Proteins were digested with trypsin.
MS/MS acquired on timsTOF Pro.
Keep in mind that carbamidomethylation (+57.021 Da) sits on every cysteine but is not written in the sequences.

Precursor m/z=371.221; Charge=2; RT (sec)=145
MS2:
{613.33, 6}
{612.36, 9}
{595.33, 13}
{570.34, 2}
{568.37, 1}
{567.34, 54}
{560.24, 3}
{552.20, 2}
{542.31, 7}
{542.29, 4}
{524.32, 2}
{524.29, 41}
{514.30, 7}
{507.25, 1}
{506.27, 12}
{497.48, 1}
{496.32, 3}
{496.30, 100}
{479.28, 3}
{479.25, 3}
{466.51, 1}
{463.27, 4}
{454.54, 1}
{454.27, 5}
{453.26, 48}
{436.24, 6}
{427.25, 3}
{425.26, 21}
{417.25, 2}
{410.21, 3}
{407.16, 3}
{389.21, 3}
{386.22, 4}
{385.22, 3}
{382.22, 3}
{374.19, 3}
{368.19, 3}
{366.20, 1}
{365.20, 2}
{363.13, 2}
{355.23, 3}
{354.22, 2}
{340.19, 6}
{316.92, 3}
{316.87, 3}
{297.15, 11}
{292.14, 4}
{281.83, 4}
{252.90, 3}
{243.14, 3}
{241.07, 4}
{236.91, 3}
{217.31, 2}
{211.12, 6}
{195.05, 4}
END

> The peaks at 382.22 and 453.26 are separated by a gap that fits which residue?
The match is alanine (A): gap 71.04, residue mass 71.04.

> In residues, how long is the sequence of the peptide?
8 residues long.

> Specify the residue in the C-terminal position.
K, that is, lysine.

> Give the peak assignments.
{"211.12": "b2-NH3", "297.15": "int. PGAA", "354.22": "a4", "365.20": "b4-NH3", "368.19": "int. PGAAA", "382.22": "b4", "417.25": "y5", "425.26": "a5", "453.26": "b5", "496.30": "a6", "514.30": "y6", "524.29": "b6", "567.34": "a7", "595.33": "b7"}

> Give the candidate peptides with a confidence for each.
ARPGAAAK
Probability: 99%
Other contenders: none close

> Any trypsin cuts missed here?
Zero.

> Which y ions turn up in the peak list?
y5 and y6.